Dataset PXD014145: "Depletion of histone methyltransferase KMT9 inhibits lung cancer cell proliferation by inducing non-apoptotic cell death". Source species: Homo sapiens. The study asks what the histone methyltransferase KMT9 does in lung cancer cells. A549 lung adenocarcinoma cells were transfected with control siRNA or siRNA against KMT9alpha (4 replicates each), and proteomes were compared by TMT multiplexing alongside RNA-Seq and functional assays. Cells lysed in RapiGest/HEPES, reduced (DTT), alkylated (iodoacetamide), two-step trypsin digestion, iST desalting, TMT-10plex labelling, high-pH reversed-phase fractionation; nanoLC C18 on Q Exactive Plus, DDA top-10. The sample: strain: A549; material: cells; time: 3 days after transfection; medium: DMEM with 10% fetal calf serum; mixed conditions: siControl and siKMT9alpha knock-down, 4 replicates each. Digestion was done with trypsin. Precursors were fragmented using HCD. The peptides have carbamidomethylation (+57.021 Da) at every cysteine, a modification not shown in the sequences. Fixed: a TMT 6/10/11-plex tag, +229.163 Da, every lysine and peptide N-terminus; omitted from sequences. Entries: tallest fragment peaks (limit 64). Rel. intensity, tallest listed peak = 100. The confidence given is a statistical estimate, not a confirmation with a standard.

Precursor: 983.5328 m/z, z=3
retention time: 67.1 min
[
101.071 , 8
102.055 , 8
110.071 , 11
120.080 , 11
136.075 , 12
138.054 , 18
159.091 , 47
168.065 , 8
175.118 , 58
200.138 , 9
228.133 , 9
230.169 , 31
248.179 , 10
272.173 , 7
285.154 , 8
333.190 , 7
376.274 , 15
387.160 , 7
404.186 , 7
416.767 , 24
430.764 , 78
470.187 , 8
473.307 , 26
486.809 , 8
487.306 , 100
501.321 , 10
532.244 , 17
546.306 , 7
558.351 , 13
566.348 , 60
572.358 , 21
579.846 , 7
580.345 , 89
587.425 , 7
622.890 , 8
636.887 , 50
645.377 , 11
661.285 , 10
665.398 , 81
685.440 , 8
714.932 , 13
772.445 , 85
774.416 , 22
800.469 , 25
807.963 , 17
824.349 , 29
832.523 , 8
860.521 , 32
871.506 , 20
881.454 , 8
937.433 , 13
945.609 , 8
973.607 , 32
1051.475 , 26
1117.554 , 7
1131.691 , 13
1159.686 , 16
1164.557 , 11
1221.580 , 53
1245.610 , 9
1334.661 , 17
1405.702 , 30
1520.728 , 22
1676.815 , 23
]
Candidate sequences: {"KGSELWLGVDALGLNIYEQNDR": "confident"}
Modifications: only the fixed ones
Chemical formula: C126[13C]8H212N32[15N]2O40
Mass error: -1.5 ppm
Share of listed intensity explained: 73%
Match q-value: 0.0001
Protein's organism: Homo sapiens
Observed mass: 2947.577 Da
Residues whose order the peaks leave open: G2-E4, N20-D21
Annotated peaks: 487.306 b5++, 580.345 b6++, 772.445 b10++, 665.398 b8++, 430.764 b4++, 175.118 y1, 1221.580 y10, 636.887 b7++, 159.091 imm W, 973.607 b5, 860.521 b4, 230.169 tag ion, 1405.702 y12, 824.349 y6, 1051.475 y8, 1676.815 y15, 1520.728 y13, 807.963 b11++, 1334.661 y11, 532.244 y4, 1159.686 b6, 714.932 b9++, 937.433 y7, 1131.691 a6, 136.075 imm Y, 1164.557 y9, 661.285 y5, 228.133 int(LN), 200.138 int(LN-CO), 945.609 a5, 832.523 a4, 285.154 int(GLN), 101.071 imm Q, 102.055 imm E, 587.425 b1, 387.160 y3-NH3, 404.186 y3